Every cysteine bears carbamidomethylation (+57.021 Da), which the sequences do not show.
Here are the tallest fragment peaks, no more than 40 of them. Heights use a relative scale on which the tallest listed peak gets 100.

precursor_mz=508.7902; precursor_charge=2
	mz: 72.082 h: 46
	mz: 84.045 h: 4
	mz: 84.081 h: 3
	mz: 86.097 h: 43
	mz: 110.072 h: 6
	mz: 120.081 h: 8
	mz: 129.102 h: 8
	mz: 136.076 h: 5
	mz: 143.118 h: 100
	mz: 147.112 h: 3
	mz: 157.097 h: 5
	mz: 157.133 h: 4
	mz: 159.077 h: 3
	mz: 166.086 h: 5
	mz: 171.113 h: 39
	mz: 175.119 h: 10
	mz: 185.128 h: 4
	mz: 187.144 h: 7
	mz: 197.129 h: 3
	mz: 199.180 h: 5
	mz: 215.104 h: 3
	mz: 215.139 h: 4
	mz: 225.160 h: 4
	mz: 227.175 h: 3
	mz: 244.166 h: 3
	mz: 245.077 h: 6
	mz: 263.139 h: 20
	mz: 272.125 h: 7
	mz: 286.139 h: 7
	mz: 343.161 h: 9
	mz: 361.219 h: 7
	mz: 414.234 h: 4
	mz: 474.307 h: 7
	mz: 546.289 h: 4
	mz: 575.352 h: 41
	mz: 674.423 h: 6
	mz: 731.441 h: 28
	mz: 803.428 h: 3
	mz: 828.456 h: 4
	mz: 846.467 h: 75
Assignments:
72.082,immonium V
86.097,immonium L/I
129.102,GV-CO internal
143.118,a2
157.097,GV internal
171.113,b2
175.119,y1
187.144,TL-CO internal
197.129,TL-H2O internal
215.104,VD internal
215.139,TL internal
272.125,VDG internal
286.139,b3
343.161,b4
361.219,y3
474.307,y4
575.352,y5
674.423,y6
731.441,y7
828.456,y8-H2O
846.467,y8
Proposed peptide: AVDGVTLSVR (confident)
Formula: C43H77N13O15
Mass error: -0.4 ppm
Matched intensity: 83%
Cleavages seen: 7 of 9
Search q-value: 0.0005
Neutral mass: 1015.566 Da
Order not fixed by the main ion series: A1-V2, S8-V9

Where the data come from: The biological source of the sample is Methylocystis hydrogenophila. Sample details: strain: SC2; material: cells. Peptides were generated by digestion with trypsin. MS/MS acquired on Q Exactive.